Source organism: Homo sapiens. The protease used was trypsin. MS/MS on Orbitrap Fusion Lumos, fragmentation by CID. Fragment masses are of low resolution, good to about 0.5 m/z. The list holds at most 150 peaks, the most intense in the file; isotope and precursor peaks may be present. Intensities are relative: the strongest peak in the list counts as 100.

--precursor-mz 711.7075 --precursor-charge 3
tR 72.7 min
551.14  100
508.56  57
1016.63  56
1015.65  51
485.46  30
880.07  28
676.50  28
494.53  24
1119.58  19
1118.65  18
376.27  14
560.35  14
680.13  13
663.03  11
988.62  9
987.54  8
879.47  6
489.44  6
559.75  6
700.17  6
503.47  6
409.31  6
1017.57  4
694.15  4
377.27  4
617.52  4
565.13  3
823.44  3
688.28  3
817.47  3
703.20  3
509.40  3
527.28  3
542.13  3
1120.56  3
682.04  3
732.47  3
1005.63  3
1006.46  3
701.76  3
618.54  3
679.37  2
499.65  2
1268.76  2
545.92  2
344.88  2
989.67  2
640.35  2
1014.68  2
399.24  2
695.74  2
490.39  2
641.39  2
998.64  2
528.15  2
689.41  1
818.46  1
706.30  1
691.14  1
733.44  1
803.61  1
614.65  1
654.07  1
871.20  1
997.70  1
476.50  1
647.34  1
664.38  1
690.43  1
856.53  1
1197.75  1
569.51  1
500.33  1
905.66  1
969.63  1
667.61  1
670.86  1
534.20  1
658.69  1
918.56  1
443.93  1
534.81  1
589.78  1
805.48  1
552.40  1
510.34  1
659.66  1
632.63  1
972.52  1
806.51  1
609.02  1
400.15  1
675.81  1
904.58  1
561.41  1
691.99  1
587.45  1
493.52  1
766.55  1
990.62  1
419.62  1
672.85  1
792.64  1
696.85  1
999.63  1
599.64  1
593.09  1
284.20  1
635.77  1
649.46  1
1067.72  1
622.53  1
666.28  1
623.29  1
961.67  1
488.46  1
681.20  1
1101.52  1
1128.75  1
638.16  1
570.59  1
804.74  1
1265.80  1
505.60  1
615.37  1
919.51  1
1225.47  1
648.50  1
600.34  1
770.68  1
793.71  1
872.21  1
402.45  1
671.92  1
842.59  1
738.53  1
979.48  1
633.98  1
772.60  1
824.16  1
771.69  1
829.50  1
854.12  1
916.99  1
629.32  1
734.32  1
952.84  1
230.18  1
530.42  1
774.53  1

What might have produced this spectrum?
(tmt)-DQSGAESTIPDADQLK(tmt) (confidence 99%)

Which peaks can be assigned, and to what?
376.27 y1 | 489.44 y2 | 617.52 y3 | 732.47 y4 | 1015.65 y7 | 508.56 y7^2 | 565.13 y8^2 | 560.35 b3 | 688.28 b5 | 817.47 b6 | 1005.63 b8 | 503.47 b8^2 | 1118.65 b9 | 879.47 b15^2 | 987.54 b8-18 | 494.53 b8-18^2 | 551.14 b9-18^2 | 377.27 y1 isotope | 490.39 y2 isotope | 561.41 b3 isotope | 689.41 b5 isotope | 733.44 y4 isotope | 818.46 b6 isotope